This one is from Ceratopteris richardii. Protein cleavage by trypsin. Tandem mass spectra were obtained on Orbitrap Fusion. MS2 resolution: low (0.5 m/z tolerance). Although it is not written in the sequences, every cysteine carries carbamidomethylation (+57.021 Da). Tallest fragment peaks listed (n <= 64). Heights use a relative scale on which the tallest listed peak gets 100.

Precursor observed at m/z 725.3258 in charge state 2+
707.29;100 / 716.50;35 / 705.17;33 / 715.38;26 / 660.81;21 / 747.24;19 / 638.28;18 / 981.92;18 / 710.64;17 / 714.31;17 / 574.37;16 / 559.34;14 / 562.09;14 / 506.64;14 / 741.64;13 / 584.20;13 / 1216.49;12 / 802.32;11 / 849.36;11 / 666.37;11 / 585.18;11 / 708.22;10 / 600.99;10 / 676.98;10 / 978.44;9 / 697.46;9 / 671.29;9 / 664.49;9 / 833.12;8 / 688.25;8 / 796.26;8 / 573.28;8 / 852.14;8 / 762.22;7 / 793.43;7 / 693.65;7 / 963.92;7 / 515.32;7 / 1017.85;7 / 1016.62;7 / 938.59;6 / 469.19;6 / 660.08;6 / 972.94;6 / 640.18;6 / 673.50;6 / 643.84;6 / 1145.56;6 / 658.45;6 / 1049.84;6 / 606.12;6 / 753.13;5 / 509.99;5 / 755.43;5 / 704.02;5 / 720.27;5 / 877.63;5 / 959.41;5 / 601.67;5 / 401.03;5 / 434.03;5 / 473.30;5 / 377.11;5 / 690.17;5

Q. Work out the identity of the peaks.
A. prec-H2O++ = 716.50, y6 = 705.17, y13++ = 660.81, b6-NH3 = 584.20, b12 = 1216.49, y8 = 849.36, y9 = 978.44, b7 = 688.25, a6 or b11++ = 573.28, b11 = 1145.56, b4 = 401.03

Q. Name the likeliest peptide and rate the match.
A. (+42.01)-SAEAAESGRDEASK
Confidence: very strong, 99%

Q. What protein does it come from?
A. Isochorismatase-like domain-containing protein (KP509_23G006800, A0A8T2RWX4), residues 2 to 15.

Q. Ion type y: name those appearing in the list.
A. y6, y8, y9 and y13.

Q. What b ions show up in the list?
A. b4, b7, b11 and b12.

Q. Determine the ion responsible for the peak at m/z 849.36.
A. The ion y8 accounts for m/z 849.36: the last 8 residues (SGRDEASK), charge 1+.